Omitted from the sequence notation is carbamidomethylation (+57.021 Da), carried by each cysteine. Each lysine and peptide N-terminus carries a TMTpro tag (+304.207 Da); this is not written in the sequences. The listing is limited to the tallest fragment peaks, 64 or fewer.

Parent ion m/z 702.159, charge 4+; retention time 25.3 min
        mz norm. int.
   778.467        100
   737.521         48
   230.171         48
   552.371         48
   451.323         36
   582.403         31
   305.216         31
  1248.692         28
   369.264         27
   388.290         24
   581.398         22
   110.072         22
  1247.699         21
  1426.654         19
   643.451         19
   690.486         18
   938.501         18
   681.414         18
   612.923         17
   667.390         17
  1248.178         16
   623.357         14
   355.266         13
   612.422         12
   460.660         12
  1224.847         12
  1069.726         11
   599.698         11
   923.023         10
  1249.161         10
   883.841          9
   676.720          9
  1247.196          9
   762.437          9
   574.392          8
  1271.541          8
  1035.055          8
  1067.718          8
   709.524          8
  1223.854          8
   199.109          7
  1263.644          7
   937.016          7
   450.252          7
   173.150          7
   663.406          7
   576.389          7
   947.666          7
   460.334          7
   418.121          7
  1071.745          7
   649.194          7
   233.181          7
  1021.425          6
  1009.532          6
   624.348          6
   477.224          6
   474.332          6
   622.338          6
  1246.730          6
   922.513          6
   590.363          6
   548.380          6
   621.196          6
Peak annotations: 451.323 is y1+, 552.371 is y2+, 681.414 is y3+, 778.467 is y4+, 938.501 is y5+, 1009.532 is y6+, 1426.654 is y9+, 1035.055 is y12++, 737.521 is b1+, 369.264 is b1++, 947.666 is b3+, 474.332 is b3++, 690.486 is b4++, 460.660 is b4+++, 599.698 is b7+++, 676.720 is b9+++, 663.406 is y3-H2O+, 709.524 is a1+, 418.121 is PCC internal, 643.451 is PLK internal, 649.194 is PCCAC internal, 305.216 is intact tag
Assignment: KPLKPCCACPETK
Assignment confidence: 0.99
Molecular formula: C98[13C]28H213N23[15N]8O32S3 | Calculated mass: 2804.5857 Da | Bonds covered: 9 of 12 | Source protein: Cytochrome c oxidase copper chaperone (Cox17, P56394) | Protein positions: 18-30 | Species: Mus musculus | Residues the ladder does not order: P2-L3, P5-C7

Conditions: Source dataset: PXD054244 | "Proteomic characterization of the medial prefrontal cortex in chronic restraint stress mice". Species of origin: Mus musculus. Sample conditions: material: medial prefrontal cortex. Protein digestion was performed with trypsin. The peptides were measured on Orbitrap Fusion Lumos.